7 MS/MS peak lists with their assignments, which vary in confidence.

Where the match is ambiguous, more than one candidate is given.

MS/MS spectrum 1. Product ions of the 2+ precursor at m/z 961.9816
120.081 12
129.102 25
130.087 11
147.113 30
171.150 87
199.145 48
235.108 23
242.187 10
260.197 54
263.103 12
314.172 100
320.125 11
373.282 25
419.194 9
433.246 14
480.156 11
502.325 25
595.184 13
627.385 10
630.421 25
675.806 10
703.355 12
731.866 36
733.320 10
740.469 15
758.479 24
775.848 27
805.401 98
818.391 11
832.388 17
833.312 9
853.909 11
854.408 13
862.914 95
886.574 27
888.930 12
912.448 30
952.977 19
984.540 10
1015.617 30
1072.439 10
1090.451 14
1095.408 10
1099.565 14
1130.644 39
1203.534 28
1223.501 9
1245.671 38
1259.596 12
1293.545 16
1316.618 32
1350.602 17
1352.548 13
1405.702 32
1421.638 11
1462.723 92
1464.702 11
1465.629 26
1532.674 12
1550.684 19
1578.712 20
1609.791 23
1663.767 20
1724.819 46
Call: VVDFGC[Carbamidomethyl]DDEKQKEILK
Estimated confidence: very high
Elemental formula: C83H135N21O29S
Precursor mass error: +1.6 ppm
Share of listed intensity explained: 81%
Annotation: 147.113 [y(1)] | 260.197 [y(2)] | 373.282 [y(3)] | 502.325 [y(4)] | 630.421 [y(5)] | 758.479 [y(6)] | 886.574 [y(7)] | 1015.617 [y(8)] | 1130.644 [y(9)] | 1245.671 [y(10)] | 1405.702 [y(11)] | 703.355 [y(11)++] | 1462.723 [y(12)] | 731.866 [y(12)++] | 1609.791 [y(13)] | 805.401 [y(13)++] | 1724.819 [y(14)] | 862.914 [y(14)++] | 912.448 [y(15)++] | 199.145 [b(2)] | 314.172 [b(3)] | 1293.545 [b(11)] | 1421.638 [b(12)] | 1550.684 [b(13)] | 775.848 [b(13)++] | 1663.767 [b(14)] | 832.388 [b(14)++] | 888.930 [b(15)++] | 129.102 [y(1)-H2O] | 130.087 [y(1)-NH3] | 242.187 [y(2)-H2O] | 740.469 [y(6)-H2O] | 853.909 [y(14)-H2O++] | 854.408 [y(14)-NH3++] | 1532.674 [b(13)-H2O] | 171.150 [a(2)] | 952.977 [parent-H2O++] | 235.108 [DF-CO internal] | 263.103 [DF internal] | 320.125 [DFG internal] | 419.194 [VDFG internal] | 480.156 [DFGC[Carbamidomethyl] internal] | 120.081 [imm F]

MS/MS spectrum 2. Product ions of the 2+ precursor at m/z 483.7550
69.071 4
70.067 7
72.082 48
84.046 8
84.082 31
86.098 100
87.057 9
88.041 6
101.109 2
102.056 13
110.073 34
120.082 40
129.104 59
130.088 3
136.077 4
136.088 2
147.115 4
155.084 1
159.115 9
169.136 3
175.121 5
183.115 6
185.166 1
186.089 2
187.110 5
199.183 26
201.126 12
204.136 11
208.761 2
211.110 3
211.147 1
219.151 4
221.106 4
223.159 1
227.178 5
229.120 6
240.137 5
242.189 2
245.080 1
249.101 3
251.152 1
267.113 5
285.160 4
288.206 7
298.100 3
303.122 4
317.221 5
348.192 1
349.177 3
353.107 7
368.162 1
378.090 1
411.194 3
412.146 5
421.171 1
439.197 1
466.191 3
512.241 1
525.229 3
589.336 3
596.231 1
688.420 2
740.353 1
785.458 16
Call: no peptide assigned

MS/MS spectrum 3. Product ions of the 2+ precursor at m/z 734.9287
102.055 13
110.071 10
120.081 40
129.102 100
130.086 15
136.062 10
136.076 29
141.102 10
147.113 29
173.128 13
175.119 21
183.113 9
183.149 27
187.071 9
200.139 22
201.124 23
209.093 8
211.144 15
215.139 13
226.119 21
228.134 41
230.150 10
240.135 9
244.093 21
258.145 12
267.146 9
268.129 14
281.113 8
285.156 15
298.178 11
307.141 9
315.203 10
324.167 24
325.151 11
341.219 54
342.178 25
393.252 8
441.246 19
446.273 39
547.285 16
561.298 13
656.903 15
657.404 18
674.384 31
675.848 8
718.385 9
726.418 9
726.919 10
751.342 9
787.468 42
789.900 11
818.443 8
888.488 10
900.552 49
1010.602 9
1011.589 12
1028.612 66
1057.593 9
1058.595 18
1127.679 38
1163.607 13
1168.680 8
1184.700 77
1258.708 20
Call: [Acetyl]-NKGVQLLLDAVTR
Estimated confidence: very high
Elemental formula: C64H113N19O20
Precursor mass error: +1.3 ppm
Share of listed intensity explained: 56%
Annotation: 175.119 [y(1)] | 446.273 [y(4)] | 561.298 [y(5)] | 674.384 [y(6)] | 787.468 [y(7)] | 900.552 [y(8)] | 1028.612 [y(9)] | 1127.679 [y(10)] | 1184.700 [y(11)] | 656.903 [y(12)++] | 285.156 [b(2)] | 342.178 [b(3)] | 441.246 [b(4)] | 1010.602 [y(9)-H2O] | 1011.589 [y(9)-NH3] | 267.146 [b(2)-H2O] | 268.129 [b(2)-NH3] | 324.167 [b(3)-H2O] | 325.151 [b(3)-NH3] | 726.418 [parent-NH3++] | 173.128 [VT-CO internal] | 183.113 [VT-H2O internal] | 187.071 [DA internal] | 200.139 [VQ-CO internal] | 201.124 [VT internal] | 228.134 [VQ internal] | 341.219 [VQL internal] | 657.404 [y(12)++ isotope] | 726.919 [parent-NH3++ isotope]

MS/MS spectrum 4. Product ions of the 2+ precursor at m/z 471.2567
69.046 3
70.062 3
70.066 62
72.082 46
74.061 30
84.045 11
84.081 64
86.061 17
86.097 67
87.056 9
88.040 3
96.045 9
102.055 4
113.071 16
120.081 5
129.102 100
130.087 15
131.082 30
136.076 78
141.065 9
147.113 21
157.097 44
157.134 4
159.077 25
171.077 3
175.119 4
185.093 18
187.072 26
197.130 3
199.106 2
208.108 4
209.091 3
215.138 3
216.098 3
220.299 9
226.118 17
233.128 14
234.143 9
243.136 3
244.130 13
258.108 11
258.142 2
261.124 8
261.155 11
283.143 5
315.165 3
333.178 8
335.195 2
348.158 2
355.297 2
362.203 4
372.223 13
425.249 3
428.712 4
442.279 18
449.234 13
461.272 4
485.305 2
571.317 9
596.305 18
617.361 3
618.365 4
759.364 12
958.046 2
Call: not identified

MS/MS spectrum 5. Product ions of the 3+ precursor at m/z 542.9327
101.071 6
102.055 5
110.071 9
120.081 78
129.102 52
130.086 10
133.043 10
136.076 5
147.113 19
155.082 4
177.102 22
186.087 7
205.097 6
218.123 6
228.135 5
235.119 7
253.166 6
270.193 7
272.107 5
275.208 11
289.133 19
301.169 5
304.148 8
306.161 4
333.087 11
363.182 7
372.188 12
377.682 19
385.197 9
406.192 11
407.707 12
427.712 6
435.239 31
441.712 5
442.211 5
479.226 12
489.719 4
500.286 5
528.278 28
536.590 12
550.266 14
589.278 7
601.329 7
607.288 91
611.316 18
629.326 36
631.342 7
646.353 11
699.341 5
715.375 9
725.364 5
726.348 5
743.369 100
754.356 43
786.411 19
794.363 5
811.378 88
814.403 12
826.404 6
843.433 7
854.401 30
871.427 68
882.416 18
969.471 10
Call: LREETNAGFGDC[Carbamidomethyl]KK isolated at M+2
Estimated confidence: very high
Elemental formula: C67H109N21O24S
Share of listed intensity explained: 89%
Annotation: 147.113 [y(1)] | 275.208 [y(2)] | 435.239 [y(3)] | 218.123 [y(3)++] | 550.266 [y(4)] | 607.288 [y(5)] | 304.148 [y(5)++] | 754.356 [y(6)] | 377.682 [y(6)++] | 811.378 [y(7)] | 406.192 [y(7)++] | 882.416 [y(8)] | 441.712 [y(8)++] | 270.193 [b(2)] | 528.278 [b(4)] | 629.326 [b(5)] | 743.369 [b(6)] | 372.188 [b(6)++] | 814.403 [b(7)] | 407.707 [b(7)++] | 871.427 [b(8)] | 129.102 [y(1)-H2O] | 130.086 [y(1)-NH3] | 589.278 [y(5)-H2O] | 253.166 [b(2)-NH3] | 611.316 [b(5)-H2O] | 306.161 [b(5)-H2O++] | 725.364 [b(6)-H2O] | 726.348 [b(6)-NH3] | 363.182 [b(6)-H2O++] | 854.401 [b(8)-NH3] | 500.286 [a(4)] | 601.329 [a(5)] | 715.375 [a(6)] | 786.411 [a(7)] | 843.433 [a(8)] | 536.590 [parent-NH3+++] | 177.102 [GF-CO internal] | 186.087 [NA internal] | 205.097 [GF internal] | 289.133 [C[Carbamidomethyl]K internal] | 333.087 [GDC[Carbamidomethyl] internal] | 102.055 [imm E] | 120.081 [imm F] | 133.043 [imm C(cam)] | 442.211 [y(8)++ isotope]

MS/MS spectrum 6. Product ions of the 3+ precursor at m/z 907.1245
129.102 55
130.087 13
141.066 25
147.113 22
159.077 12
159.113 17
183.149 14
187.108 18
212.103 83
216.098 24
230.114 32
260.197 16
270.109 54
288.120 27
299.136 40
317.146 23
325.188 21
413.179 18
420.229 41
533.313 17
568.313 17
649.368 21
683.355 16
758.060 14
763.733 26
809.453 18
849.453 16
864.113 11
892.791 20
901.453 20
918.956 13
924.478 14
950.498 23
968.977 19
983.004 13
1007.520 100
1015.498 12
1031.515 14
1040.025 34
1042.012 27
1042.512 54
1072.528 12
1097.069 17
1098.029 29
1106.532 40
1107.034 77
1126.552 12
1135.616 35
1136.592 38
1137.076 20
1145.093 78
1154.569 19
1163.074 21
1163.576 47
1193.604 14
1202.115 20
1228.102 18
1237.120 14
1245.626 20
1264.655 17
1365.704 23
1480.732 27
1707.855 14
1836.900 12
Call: [Acetyl]-SVSNPINKENIDTEKGTNTTLC[Carbamidomethyl]IK isolated at M+1
Estimated confidence: moderate
Competing matches: [Acetyl]-SVSN[Deamidated]PINKENIDTEKGTNTTLC[Carbamidomethyl]IK, very low
The 1 Da shift has two readings: isotope or deamidation.
Annotation, assuming the first: 147.113 [y(1)] | 260.197 [y(2)] | 420.229 [y(3)] | 533.313 [y(4)] | 849.453 [y(7)] | 950.498 [y(8)] | 1007.520 [y(9)] | 1135.616 [y(10)] | 568.313 [y(10)++] | 1264.655 [y(11)] | 1365.704 [y(12)] | 683.355 [y(12)++] | 1480.732 [y(13)] | 1707.855 [y(15)] | 1836.900 [y(16)] | 918.956 [y(16)++] | 983.004 [y(17)++] | 1040.025 [y(18)++] | 1145.093 [y(20)++] | 1202.115 [y(21)++] | 1245.626 [y(22)++] | 129.102 [y(1)-H2O] | 130.087 [y(1)-NH3] | 1031.515 [y(18)-NH3++] | 1193.604 [y(21)-NH3++] | 1237.120 [y(22)-NH3++] | 141.066 [GT-H2O internal] | 159.077 [GT internal] | 159.113 [VS-CO internal] | 187.108 [VS internal] | 212.103 [NP internal] | 216.098 [TN internal] | 299.136 [SNP internal] | 317.146 [TNT internal] | 325.188 [NPI internal]

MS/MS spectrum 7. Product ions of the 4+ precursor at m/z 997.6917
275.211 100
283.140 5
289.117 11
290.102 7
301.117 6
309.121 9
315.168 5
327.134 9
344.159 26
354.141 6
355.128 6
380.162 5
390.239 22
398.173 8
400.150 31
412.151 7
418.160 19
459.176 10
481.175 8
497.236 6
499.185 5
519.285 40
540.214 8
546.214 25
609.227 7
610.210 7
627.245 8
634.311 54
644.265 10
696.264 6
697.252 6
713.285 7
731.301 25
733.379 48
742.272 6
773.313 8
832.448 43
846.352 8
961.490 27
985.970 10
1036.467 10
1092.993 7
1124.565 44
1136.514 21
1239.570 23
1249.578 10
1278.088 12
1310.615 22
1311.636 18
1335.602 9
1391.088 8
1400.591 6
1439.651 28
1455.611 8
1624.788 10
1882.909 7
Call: none found

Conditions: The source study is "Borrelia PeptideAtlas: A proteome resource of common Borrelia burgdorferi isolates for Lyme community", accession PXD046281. Species: Borreliella burgdorferi.